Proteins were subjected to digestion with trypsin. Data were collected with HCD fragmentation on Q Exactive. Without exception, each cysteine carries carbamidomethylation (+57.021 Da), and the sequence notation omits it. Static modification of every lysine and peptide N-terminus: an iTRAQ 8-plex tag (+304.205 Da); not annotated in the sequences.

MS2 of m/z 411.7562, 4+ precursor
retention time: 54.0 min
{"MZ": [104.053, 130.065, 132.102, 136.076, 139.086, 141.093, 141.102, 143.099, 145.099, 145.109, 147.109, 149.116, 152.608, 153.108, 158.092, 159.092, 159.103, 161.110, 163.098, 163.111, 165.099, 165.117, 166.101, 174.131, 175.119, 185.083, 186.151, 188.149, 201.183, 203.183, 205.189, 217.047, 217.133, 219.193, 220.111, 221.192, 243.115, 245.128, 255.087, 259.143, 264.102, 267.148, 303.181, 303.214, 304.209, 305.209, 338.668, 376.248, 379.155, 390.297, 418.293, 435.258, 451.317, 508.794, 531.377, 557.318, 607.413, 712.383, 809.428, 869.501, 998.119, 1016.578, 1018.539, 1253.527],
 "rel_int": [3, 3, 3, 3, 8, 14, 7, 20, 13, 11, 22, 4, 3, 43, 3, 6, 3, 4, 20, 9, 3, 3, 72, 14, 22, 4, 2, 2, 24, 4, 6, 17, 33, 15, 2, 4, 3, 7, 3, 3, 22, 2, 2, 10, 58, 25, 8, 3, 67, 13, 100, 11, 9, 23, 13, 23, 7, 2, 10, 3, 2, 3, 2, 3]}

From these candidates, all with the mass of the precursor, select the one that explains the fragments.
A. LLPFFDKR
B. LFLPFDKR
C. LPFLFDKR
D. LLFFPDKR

A. Per candidate, the matched b and y ions number 10 for A, 6 for B, 6 for C and 6 for D.

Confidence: very high
Assignments: y1-NH3 at 158.092; y1 at 175.119; y2²⁺ at 304.209; cleaved tag at 305.209; a1 at 390.297; b1 at 418.293; y4²⁺ at 435.258; y5²⁺ at 508.794; b2 at 531.377; y6²⁺ at 557.318; y2 at 607.413; y4 at 869.501; y5 at 1016.578